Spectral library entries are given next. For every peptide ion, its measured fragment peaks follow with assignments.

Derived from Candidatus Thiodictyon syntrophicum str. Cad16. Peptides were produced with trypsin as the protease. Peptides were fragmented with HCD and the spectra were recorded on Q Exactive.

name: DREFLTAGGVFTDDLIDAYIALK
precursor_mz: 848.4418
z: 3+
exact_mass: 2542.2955
ions:
  - {mz: 120.081, intensity: 75, ann: "imm F"}
  - {mz: 129.102, intensity: 11, ann: "y1-H2O"}
  - {mz: 136.075, intensity: 9, ann: "imm Y"}
  - {mz: 147.113, intensity: 9, ann: "y1"}
  - {mz: 229.118, intensity: 9, ann: "int(DL)"}
  - {mz: 249.123, intensity: 8, ann: "int(FT)"}
  - {mz: 260.196, intensity: 23, ann: "y2"}
  - {mz: 300.155, intensity: 8, ann: "int(IDA)"}
  - {mz: 331.234, intensity: 45, ann: "y3"}
  - {mz: 332.108, intensity: 9, ann: "int(TDD)"}
  - {mz: 348.191, intensity: 8, ann: "int(VFT)"}
  - {mz: 406.331, intensity: 12}
  - {mz: 444.318, intensity: 26, ann: "y4"}
  - {mz: 463.218, intensity: 21, ann: "int(VFTD)"}
  - {mz: 479.177, intensity: 12, ann: "int(FTDD)"}
  - {mz: 534.255, intensity: 12}
  - {mz: 607.381, intensity: 7, ann: "y5"}
  - {mz: 647.344, intensity: 10}
  - {mz: 661.329, intensity: 35, ann: "b5"}
  - {mz: 678.418, intensity: 33, ann: "y6"}
  - {mz: 706.240, intensity: 8}
  - {mz: 762.375, intensity: 23, ann: "b6"}
  - {mz: 793.446, intensity: 87, ann: "y7"}
  - {mz: 833.412, intensity: 25, ann: "b7"}
  - {mz: 891.435, intensity: 8}
  - {mz: 906.529, intensity: 68, ann: "y8"}
  - {mz: 933.449, intensity: 9, ann: "b17++"}
  - {mz: 947.459, intensity: 100, ann: "b9"}
  - {mz: 1018.529, intensity: 50, ann: "a10"}
  - {mz: 1019.623, intensity: 10}
  - {mz: 1046.525, intensity: 100, ann: "b10"}
  - {mz: 1134.641, intensity: 11, ann: "y10"}
  - {mz: 1165.600, intensity: 9, ann: "a11"}
  - {mz: 1193.597, intensity: 29, ann: "b11"}
  - {mz: 1249.672, intensity: 30, ann: "y11"}
  - {mz: 1350.713, intensity: 33, ann: "y12"}
  - {mz: 1497.787, intensity: 13, ann: "y13"}
  - {mz: 1524.697, intensity: 25, ann: "b14"}
  - {mz: 1704.672, intensity: 7}
  - {mz: 1990.771, intensity: 10}
Assignment confidence: near certain, 99%

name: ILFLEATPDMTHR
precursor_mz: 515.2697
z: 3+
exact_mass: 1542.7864
ions:
  - {mz: 120.081, intensity: 95, ann: "imm F"}
  - {mz: 151.009, intensity: 5}
  - {mz: 171.149, intensity: 31}
  - {mz: 173.091, intensity: 7, ann: "int(AT)"}
  - {mz: 175.119, intensity: 15, ann: "y1"}
  - {mz: 194.541, intensity: 6}
  - {mz: 199.180, intensity: 71, ann: "a2"}
  - {mz: 201.087, intensity: 7, ann: "int(EA)"}
  - {mz: 201.123, intensity: 8}
  - {mz: 212.803, intensity: 6}
  - {mz: 213.033, intensity: 9}
  - {mz: 215.138, intensity: 10, ann: "int(LE-CO)"}
  - {mz: 227.175, intensity: 46, ann: "b2"}
  - {mz: 233.165, intensity: 57, ann: "int(LF-CO)"}
  - {mz: 243.134, intensity: 14, ann: "int(LE)"}
  - {mz: 253.494, intensity: 8}
  - {mz: 256.745, intensity: 7}
  - {mz: 261.159, intensity: 66, ann: "int(LF)"}
  - {mz: 271.212, intensity: 7}
  - {mz: 306.582, intensity: 7}
  - {mz: 312.177, intensity: 9, ann: "y2"}
  - {mz: 325.268, intensity: 9}
  - {mz: 329.124, intensity: 7}
  - {mz: 335.669, intensity: 8}
  - {mz: 348.987, intensity: 8}
  - {mz: 378.676, intensity: 43, ann: "y6++"}
  - {mz: 420.194, intensity: 12, ann: "y7-H2O++"}
  - {mz: 496.394, intensity: 13}
  - {mz: 544.267, intensity: 68, ann: "y4"}
  - {mz: 600.409, intensity: 9}
  - {mz: 709.254, intensity: 26}
  - {mz: 716.595, intensity: 9}
  - {mz: 756.344, intensity: 100, ann: "y6"}
  - {mz: 863.693, intensity: 10}
  - {mz: 928.428, intensity: 38, ann: "y8"}
  - {mz: 983.893, intensity: 11}
  - {mz: 993.387, intensity: 11}
  - {mz: 1057.473, intensity: 35, ann: "y9"}
  - {mz: 1067.461, intensity: 9}
  - {mz: 1299.248, intensity: 10}
Assignment confidence: near certain, 99%